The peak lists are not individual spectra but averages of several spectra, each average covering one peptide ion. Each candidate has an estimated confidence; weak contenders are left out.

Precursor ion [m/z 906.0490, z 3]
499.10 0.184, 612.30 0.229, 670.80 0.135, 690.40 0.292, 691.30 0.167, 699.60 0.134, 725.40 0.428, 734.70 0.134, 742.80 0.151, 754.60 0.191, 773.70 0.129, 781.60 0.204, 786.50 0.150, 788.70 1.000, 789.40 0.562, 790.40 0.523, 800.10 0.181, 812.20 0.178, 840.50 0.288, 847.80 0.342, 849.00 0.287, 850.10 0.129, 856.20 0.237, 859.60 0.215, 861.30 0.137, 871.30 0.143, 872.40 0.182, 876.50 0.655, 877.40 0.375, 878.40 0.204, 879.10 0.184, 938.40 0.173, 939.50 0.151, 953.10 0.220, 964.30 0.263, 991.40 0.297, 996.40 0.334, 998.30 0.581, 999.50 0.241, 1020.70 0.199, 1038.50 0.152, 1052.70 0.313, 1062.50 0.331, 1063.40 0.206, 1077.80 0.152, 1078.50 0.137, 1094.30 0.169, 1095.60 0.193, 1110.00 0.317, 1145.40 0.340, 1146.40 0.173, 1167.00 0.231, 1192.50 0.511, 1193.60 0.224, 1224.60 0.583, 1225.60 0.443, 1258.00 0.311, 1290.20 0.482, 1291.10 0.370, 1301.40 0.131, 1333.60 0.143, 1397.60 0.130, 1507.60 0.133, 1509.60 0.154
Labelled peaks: 690.40: y6 | 876.50: y7 | 991.40: y8 | 1062.50: y9 | 670.80: y11++ | 1397.60: y12 | 699.60: y12++ | 742.80: y13++ | 786.50: y14++ | 953.10: y17++ | 996.40: y18++ | 1052.70: y19++ | 1167.00: y21++ | 1224.60: y22++ | 1290.20: y23++ | 499.10: b4 | 612.30: b5 | 725.40: b6 | 812.20: b7 | 998.30: b9 | 1145.40: b10 | 691.30: y6 iso1 | 877.40: y7 iso1 | 1063.40: y9 iso1 | 1146.40: b10 iso1
Assignment: HMDDIISGEFSSGM(ox)MADWANDDKK 50%; or HMDDIISGEFSSGMM(ox)ADWANDDKK 45%
The fragments leave the site open.

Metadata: Organism: Escherichia coli. The peptide ions were fragmented by CID. The fragment scans are low resolution (about ±0.5 m/z).